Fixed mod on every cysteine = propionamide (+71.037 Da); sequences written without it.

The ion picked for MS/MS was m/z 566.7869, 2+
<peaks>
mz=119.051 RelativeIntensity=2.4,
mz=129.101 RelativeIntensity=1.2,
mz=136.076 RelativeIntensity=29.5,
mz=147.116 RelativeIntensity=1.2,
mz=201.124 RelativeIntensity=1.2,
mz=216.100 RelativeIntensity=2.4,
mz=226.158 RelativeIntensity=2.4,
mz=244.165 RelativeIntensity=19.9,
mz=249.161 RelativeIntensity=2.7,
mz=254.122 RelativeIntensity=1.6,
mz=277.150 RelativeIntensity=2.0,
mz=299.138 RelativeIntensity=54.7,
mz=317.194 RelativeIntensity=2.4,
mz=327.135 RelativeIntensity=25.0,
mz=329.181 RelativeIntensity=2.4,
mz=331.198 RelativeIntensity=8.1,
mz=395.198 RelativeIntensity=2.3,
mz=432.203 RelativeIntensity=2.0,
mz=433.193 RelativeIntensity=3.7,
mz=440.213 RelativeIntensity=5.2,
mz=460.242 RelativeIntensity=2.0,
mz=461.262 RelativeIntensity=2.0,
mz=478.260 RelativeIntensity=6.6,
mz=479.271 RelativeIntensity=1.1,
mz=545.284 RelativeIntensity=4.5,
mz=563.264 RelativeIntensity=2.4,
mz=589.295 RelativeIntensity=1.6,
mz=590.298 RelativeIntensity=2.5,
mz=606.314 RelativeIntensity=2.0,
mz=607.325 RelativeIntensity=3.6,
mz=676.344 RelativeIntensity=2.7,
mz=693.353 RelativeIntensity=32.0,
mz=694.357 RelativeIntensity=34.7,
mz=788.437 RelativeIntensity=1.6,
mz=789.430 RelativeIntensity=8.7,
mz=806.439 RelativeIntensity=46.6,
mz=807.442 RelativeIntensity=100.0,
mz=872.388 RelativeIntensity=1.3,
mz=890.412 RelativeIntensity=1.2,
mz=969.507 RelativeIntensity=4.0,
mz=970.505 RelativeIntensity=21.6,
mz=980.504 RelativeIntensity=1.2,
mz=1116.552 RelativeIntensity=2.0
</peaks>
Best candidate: YYLSQFSPK (0.99)
Modified residues: none
Chemical formula: C55H77N11O15
Precursor error: -0.7 ppm
Intensity explained: 55%
Bonds covered: 7 of 8
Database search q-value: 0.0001
Protein match: Glycogen debranching enzyme (agla, A0A8C4DB78)
Location: 873-881
Organism: Dicentrarchus labrax
Peak assignments: 244.165 [y2], 331.198 [y3], 478.260 [y4], 606.314 [y5], 693.353 [y6], 806.439 [y7], 969.507 [y8], 327.135 [b2], 440.213 [b3], 129.101 [y1-H2O], 589.295 [y5-NH3], 788.437 [y7-H2O], 789.430 [y7-NH3], 872.388 [b7-NH3], 299.138 [a2], 201.124 [internal-LS], 329.181 [internal-LSQ], 136.076 [imm Y]

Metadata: The sample originates from Dicentrarchus labrax. Conditions of this sample: run type: pooled QC. The digesting enzyme was trypsin. The experiment used TripleTOF 5600 as its mass spectrometer.